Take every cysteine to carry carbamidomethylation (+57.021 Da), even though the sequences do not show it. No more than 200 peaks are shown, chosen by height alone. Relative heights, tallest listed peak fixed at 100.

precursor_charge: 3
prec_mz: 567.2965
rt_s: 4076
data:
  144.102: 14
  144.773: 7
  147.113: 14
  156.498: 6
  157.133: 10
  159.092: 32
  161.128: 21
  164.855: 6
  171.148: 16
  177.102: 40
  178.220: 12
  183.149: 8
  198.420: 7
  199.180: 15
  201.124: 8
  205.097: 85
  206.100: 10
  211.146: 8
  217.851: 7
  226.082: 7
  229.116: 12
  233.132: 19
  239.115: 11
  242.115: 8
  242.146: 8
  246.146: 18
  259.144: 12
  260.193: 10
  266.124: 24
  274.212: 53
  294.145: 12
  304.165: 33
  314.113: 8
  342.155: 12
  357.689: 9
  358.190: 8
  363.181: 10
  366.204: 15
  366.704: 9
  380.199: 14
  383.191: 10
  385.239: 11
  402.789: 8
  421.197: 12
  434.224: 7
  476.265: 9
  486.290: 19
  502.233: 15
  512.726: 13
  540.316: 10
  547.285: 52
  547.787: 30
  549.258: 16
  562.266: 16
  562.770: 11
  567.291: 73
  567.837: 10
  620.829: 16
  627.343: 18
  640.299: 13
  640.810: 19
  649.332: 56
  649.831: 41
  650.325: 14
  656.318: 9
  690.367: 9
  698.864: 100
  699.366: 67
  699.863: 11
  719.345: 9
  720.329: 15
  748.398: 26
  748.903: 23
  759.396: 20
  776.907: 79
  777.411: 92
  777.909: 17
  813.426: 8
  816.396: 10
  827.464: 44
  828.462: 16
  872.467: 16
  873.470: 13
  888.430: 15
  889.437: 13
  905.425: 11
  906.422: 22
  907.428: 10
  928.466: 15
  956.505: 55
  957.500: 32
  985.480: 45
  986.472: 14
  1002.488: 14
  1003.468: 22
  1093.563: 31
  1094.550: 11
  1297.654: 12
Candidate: FGVVGFHESLSHE(+14.02)LK (confidence 0.45); else FGVVGFHESLSHELK(+14.02) (confidence 0.40)
Protein's organism: Homo sapiens
Neutral mass: 1698.868 Da
Peak annotations (first sequence):
* 147.113 = y1
* 177.102 = a2
* 201.124 = int SL
* 205.097 = b2
* 206.100 = b2 M+1
* 260.193 = y2
* 304.165 = b3
* 342.155 = int GFH
* 385.239 = y3-H2O
* 540.316 = y4
* 547.285 = y9 2+
* 547.787 = y9 2+ M+1
* 627.343 = y5
* 640.810 = y11-NH3 2+
* 698.864 = y12 2+
* 699.366 = y12 2+ M+1
* 699.863 = y12 2+ M+2
* 748.398 = y13 2+
* 748.903 = y13 2+ M+1
* 776.907 = y14 2+
* 777.411 = y14 2+ M+1
* 777.909 = y14 2+ M+2
* 827.464 = y7
* 828.462 = y7 M+1
* 956.505 = y8
* 957.500 = y8 M+1
* 1093.563 = y9

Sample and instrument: The analysed material came from Homo sapiens. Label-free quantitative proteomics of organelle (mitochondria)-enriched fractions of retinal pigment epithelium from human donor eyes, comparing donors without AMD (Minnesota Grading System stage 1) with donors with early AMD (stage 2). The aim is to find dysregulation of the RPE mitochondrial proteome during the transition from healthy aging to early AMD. Experimental condition: material: retinal pigment epithelium, organelle-enriched fraction; clinical group: early AMD (Minnesota Grading System stage 2). Peptides were produced with trypsin as the protease. Acquisition instrument: Orbitrap Fusion Lumos.